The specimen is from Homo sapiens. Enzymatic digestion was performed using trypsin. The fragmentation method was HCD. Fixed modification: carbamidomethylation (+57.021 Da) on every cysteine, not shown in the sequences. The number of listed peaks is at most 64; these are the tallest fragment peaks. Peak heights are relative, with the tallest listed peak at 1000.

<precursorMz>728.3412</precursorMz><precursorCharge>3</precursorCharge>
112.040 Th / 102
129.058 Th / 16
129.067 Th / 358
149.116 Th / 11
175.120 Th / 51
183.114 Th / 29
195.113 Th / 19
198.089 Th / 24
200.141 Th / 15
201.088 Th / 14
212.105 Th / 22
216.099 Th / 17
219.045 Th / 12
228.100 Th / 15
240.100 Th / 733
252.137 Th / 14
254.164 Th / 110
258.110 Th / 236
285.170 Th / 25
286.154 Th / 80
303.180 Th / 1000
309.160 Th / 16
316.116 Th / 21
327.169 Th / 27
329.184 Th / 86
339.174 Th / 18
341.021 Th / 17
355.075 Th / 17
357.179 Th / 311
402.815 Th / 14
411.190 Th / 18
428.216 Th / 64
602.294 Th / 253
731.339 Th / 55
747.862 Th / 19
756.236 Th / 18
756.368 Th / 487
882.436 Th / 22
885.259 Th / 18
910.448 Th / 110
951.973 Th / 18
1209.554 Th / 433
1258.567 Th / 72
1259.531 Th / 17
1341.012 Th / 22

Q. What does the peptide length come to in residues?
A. 19 residues in total.

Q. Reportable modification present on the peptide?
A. Yes, the peptide has acetylation on the N-terminus.

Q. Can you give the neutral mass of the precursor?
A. Evaluating 3 × (m/z − 1.00728) gives 2182.002 Da.

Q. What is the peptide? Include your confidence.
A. (ac)-SQVAEDPRPSQSQEPSDQR (near certain)

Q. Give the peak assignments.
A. y1 (175.120), y2 (303.180), y5 (602.294), y6 (731.339), y11 (1258.567), y13^2+ (756.368), b2 (258.110), b3 (357.179), b4 (428.216), y2-H2O (285.170), y2-NH3 (286.154), b2-H2O (240.100), b4-NH3 (411.190), a3 (329.184), internal SQ-H2O (198.089), internal AE (201.088), internal SQ (216.099), internal PR (254.164), internal AED (316.116)

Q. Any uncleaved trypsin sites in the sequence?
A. No site was missed.

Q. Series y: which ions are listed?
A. y1, y2, y5, y6, y11 and y13.

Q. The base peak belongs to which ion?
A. The ion observed at m/z 303.180 is y2. It represents the last 2 residues (QR), charge 1+.

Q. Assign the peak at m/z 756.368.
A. At m/z 756.368: y13^2+, corresponding to the last 13 residues (PRPSQSQEPSDQR), charge 2+.